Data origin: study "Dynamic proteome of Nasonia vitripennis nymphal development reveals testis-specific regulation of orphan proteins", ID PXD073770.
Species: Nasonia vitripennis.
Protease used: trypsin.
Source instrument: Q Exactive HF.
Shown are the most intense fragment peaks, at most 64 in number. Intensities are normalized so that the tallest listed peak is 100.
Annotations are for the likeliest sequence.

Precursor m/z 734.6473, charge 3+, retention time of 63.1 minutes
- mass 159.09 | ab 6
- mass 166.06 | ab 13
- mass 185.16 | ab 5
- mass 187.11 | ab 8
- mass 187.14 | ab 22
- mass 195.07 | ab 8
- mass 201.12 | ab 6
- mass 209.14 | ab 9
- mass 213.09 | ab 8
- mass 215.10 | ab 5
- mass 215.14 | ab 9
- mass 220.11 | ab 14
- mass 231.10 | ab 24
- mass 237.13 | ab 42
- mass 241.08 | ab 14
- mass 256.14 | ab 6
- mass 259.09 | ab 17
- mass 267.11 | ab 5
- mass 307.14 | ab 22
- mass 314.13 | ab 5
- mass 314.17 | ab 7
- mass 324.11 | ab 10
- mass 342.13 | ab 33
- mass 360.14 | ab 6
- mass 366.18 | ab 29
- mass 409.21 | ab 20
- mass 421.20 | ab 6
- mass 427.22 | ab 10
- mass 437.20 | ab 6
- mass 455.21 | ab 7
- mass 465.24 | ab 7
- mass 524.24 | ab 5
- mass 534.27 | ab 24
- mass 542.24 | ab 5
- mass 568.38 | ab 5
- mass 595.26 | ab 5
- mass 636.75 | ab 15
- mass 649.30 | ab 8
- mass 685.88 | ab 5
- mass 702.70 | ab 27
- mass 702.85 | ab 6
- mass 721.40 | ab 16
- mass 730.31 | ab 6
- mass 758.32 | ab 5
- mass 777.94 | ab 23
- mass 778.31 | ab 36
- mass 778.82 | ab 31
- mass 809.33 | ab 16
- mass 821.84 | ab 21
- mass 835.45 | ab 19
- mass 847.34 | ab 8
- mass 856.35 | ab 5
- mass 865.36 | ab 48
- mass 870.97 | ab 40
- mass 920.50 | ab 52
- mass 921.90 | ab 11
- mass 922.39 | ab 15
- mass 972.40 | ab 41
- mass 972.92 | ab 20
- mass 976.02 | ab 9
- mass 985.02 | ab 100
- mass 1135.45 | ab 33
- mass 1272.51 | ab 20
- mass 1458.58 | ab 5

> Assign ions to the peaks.
307.14 = y2, 534.27 = y5, 649.30 = y6, 809.33 = y7, 972.40 = y8, 1135.45 = y9, 1272.51 = y10, 636.75 = y10^2+, 1458.58 = y11, 821.84 = y13^2+, 865.36 = y14^2+, 921.90 = y15^2+, 259.09 = b2, 360.14 = b3, 856.35 = y14-H2O^2+, 241.08 = b2-H2O, 342.13 = b3-H2O, 455.21 = b4-H2O, 542.24 = b5-H2O, 231.10 = a2, 421.20 = internal-PWH, 159.09 = imm. W

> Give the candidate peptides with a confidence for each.
EETLSSPWHYYC(cam)DGGLC(cam)K
Estimated probability: 0.99